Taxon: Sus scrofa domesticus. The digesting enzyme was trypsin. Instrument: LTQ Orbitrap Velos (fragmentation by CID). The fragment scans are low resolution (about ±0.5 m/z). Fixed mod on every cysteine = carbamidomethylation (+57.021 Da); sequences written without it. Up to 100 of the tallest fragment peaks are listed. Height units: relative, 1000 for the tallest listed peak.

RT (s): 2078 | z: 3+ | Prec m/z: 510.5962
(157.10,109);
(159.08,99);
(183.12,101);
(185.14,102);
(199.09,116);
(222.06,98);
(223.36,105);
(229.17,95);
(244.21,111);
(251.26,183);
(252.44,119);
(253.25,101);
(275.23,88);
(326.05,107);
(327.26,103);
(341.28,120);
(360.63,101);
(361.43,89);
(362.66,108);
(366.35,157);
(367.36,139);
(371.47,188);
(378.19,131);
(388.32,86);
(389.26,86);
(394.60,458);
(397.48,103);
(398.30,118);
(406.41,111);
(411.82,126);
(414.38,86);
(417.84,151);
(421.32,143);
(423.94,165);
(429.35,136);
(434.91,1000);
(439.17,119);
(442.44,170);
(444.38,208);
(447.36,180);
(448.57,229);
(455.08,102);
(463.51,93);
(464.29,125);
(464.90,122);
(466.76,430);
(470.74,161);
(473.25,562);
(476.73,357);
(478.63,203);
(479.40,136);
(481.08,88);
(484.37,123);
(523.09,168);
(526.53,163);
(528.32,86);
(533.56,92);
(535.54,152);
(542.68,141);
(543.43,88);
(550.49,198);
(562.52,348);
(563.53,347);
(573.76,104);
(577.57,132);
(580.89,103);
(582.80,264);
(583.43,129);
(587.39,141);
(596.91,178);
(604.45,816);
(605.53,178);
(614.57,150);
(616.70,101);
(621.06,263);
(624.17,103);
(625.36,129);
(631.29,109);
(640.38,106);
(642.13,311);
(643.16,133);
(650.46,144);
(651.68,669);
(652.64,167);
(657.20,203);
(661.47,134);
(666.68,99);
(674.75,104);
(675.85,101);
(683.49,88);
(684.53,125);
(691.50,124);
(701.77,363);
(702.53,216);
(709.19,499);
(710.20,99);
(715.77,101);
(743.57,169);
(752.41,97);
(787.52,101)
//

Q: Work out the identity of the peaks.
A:
159.08 → W immonium
229.17 → b2
366.35 → b3
394.60 → y6^2+
434.91 → y10^3+
447.36 → y3
473.25 → y11^3+
526.53 → y8^2+
562.52 → y4
651.68 → y10^2+
709.19 → y11^2+
743.57 → b6
787.52 → y6

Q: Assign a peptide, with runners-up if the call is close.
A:
#1 IDHLYTPKDWNK - near certain, 99%

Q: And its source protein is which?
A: NTR domain-containing protein (LOC110261265, A0A8D1C775), residues 158 to 169; the same sequence is also encoded elsewhere (other genes: 1).

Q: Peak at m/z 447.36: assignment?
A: You are looking at y3 at m/z 447.36, which corresponds to the last 3 residues (WNK), charge 1+.

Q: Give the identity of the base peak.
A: The peak at m/z 434.91 is the ion y10^3+, which here means the last 10 residues (HLYTPKDWNK), charge 3+.